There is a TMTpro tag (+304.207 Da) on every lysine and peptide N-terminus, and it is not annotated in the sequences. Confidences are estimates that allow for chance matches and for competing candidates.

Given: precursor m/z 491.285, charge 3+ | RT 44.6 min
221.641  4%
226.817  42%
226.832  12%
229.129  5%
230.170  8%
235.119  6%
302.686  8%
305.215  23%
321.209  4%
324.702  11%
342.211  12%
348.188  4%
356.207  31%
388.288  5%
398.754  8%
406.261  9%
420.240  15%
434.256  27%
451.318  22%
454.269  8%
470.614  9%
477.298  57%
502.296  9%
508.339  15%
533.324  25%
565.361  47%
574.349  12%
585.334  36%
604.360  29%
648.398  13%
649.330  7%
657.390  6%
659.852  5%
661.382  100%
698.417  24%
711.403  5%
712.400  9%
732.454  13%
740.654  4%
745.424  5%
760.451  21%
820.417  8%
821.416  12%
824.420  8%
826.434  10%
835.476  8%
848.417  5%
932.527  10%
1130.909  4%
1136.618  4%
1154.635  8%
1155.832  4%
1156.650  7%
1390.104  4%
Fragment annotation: 451.318: y1; 508.339: y2; 565.361: y3; 712.400: y4; 434.256: b1; 533.324: b2; 604.360: b3; 661.382: b4; 760.451: b5; 648.398: y4-CH4SO; 348.188: y4-NH3(2+); 406.261: a1; 732.454: a5; 305.215: intact tag
Candidate peptides:
#1 EVAGVM(ox)GGK (confidence 99%)
Modifications: oxidation on M6
Matched intensity: 44%
Bond coverage: 8 of 8
Observed mass: 1470.833 Da
Order taken from the database: none

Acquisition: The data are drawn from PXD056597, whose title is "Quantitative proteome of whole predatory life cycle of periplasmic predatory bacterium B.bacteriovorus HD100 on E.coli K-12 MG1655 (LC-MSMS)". Sample species: Bdellovibrio bacteriovorus HD100. Recorded for this sample: strain: HD100 and K-12 MG1655; material: cell pellet; genotype: wild type; medium: Ca/HEPES buffer. The sample was digested using trypsin. Spectrometer: Orbitrap Fusion Lumos.